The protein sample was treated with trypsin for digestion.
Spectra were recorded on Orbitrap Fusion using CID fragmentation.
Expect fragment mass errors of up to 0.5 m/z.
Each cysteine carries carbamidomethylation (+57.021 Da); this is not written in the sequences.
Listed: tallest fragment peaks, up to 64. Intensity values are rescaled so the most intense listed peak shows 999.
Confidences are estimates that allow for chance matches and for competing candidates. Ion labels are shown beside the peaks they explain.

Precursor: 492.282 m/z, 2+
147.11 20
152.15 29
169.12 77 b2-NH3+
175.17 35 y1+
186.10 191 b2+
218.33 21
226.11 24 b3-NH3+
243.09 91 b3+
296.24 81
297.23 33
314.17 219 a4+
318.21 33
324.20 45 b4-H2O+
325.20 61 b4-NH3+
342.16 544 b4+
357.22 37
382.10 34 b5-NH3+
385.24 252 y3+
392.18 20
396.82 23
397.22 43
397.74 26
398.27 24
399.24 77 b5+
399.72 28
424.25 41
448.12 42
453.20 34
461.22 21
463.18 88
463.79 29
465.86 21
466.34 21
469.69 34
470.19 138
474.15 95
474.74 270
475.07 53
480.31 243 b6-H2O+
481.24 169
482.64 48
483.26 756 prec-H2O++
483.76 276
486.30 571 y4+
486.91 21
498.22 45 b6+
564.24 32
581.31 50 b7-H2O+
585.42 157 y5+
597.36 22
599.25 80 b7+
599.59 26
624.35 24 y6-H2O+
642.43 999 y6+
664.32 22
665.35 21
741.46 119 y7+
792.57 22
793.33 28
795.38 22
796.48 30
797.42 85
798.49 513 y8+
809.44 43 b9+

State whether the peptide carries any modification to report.
Modifications to report: none.

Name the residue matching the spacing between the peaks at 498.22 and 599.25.
The two peaks differ by 101.03; this matches threonine (T), residue mass 101.05.

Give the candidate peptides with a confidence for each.
GQGVGVTPIR
Conf.: confident

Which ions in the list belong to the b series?
b2, b3, b4, b5, b6, b7 and b9.

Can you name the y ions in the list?
y1, y3, y4, y5, y6, y7 and y8.